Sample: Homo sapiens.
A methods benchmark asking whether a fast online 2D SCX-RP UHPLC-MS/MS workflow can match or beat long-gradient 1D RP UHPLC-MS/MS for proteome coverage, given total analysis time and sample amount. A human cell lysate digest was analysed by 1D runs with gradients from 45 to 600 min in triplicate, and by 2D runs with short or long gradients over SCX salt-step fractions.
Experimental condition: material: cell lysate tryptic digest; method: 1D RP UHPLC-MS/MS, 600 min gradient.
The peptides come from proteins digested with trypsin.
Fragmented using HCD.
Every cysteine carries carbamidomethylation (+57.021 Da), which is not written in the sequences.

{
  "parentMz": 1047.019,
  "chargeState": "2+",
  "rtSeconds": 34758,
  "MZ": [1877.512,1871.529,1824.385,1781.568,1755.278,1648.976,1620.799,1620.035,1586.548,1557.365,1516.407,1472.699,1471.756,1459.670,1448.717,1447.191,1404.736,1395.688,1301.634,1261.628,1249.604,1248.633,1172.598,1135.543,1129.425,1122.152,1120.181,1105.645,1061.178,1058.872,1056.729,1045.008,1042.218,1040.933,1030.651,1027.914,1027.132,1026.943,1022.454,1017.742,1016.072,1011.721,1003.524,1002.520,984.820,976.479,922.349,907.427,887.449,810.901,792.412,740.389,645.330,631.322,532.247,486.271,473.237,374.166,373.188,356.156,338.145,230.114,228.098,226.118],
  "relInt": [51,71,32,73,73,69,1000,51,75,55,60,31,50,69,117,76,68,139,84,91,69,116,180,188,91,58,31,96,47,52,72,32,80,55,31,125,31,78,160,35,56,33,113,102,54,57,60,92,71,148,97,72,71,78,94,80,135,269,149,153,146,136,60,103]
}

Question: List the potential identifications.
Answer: (+43.01)-TTQVPQFILDDFIQNDR
Match confidence: confident, 99%
Close rivals: n/a

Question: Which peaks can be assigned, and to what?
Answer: 1620.799 -> y13, 374.166 -> b3, 1135.543 -> y9, 1022.454 -> y8, 356.156 -> b3-H2O, 373.188 -> int. PQF, 810.901 -> y13++, 1395.688 -> y11, 230.114 -> int. TQ, 473.237 -> b4, 1448.717 -> b12, 1248.633 -> y10, 226.118 -> int. PQ, 532.247 -> y4, 907.427 -> y7, 1301.634 -> b11, 486.271 -> int. PQFI, 645.330 -> y5, 228.098 -> b2-H2O

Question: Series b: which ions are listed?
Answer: b3, b4, b11 and b12.

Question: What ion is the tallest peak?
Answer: m/z 1620.799 corresponds to y13, i.e. the last 13 residues (PQFILDDFIQNDR), charge 1+.

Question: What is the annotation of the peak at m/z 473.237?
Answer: It is b4 at m/z 473.237: the first 4 residues (TTQV), charge 1+.